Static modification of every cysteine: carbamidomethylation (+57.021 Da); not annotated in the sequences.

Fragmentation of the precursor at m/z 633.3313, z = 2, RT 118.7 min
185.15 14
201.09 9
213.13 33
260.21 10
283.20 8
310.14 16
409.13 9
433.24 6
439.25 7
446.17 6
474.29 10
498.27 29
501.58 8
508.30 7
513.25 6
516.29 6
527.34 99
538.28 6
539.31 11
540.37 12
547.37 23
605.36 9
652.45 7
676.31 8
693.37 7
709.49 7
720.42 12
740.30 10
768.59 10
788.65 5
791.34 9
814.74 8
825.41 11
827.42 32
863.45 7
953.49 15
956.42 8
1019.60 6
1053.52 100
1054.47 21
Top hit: VLPESIEGMYK (99%)
PTMs: none
Monoisotopic mass: 1264.6373 Da
Cleavages seen: 5 of 10
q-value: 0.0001
From protein: 60S ribosomal protein L5, putative (CGC20_0095, A0A3Q8IJC5)
Position in protein: 240-250
Species: Leishmania donovani
Neutral mass: 1264.648 Da
Order taken from the database: V1-L2, P3-E4, I6-E7, M9-K11
Interpreted peaks: y9 (1053.52) | y9++ (527.34) | b2 (213.13) | y7 (827.42) | y4 (498.27) | y9 iso1 (1054.47) | y2 or b3 (310.14) | a2 (185.15) | b8 (825.41) | y6 (740.30) | b5-H2O (508.30) | b4 (439.25)

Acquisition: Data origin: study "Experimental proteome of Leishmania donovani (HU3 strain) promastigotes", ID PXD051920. Species of origin: Leishmania donovani. Sample details: strain: HU3; material: promastigote cells; time: mid-logarithmic growth phase; medium: RPMI with 10% fetal bovine serum and hemin. The peptides result from digestion with trypsin. These spectra were measured on LTQ Orbitrap Velos. MS2 resolution: low (0.5 m/z tolerance).